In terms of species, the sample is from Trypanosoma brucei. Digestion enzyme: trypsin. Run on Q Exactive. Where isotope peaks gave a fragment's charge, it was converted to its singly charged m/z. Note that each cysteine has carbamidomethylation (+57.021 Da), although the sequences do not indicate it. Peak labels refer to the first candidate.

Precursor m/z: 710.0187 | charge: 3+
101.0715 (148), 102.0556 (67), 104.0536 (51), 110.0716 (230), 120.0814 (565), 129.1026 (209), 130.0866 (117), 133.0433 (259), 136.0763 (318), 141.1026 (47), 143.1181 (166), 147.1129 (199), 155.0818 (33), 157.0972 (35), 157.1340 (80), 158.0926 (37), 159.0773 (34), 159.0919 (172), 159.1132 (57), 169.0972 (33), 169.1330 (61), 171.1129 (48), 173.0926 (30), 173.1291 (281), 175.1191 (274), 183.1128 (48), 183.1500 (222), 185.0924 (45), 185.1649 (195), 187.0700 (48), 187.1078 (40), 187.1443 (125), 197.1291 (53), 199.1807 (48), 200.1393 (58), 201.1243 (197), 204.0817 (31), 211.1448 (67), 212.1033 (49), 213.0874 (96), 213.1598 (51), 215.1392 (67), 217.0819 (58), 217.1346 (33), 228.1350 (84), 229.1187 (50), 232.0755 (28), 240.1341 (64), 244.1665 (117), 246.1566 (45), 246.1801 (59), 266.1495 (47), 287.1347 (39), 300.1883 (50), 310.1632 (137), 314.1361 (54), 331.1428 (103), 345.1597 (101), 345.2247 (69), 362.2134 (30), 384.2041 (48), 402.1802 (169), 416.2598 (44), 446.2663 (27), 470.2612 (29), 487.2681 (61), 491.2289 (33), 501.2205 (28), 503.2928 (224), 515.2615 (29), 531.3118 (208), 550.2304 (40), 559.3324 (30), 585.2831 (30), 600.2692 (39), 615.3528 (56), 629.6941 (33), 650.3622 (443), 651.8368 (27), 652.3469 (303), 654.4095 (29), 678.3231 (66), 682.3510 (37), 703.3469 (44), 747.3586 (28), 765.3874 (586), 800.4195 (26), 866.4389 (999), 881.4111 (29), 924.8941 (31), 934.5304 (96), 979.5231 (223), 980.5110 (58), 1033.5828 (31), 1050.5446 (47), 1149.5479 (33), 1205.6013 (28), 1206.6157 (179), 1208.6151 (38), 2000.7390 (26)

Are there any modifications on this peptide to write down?
No, none to report.

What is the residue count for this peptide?
A total of 20 residues.

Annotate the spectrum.
y1 +R at 175.1191 | y2 +A at 246.1566 | y3 +V at 345.2247 | y4 +A at 416.2598 | y5 +S at 503.2928 | y6 +F at 650.3622 | y7 +D at 765.3874 | y8 +T at 866.4389 | y9 +I at 979.5231 | y10 +A at 1050.5446 | y13^2 +PDT at 682.3510 | b2 +GL at 171.1129 | b3 +C at 331.1428 | b4 +A at 402.1802 | b5 +L at 515.2615 | b6 +Y at 678.3231 | y1-NH3 at 158.0926 | b7-H2O at 747.3586 | a2 at 143.1181 | a5 at 487.2681 | internal TA-H2O at 155.0818 | internal SP-CO at 157.0972 | internal SA at 159.0773 | internal TA at 173.0926 | internal SP at 185.0924 | internal IT-CO at 187.1443 | internal IT-H2O at 197.1291 | internal CA-CO at 204.0817 | internal PD at 213.0874 | internal IT at 215.1392 | internal DT at 217.0819 | internal CA at 232.0755 | internal PDT at 314.1361 | internal LCA at 345.1597 | imm. F at 120.0814 | imm. C(cam) at 133.0433 | imm. Y at 136.0763

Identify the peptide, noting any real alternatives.
GLCALYSPDTAITDFSAVAR
Estimated confidence: 0.99

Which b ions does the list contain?
b2, b3, b4, b5 and b6.

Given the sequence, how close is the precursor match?
The theoretical m/z is 710.0175, which gives an error of +1.7 ppm.

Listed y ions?
y1, y2, y3, y4, y5, y6, y7, y8, y9, y10 and y13.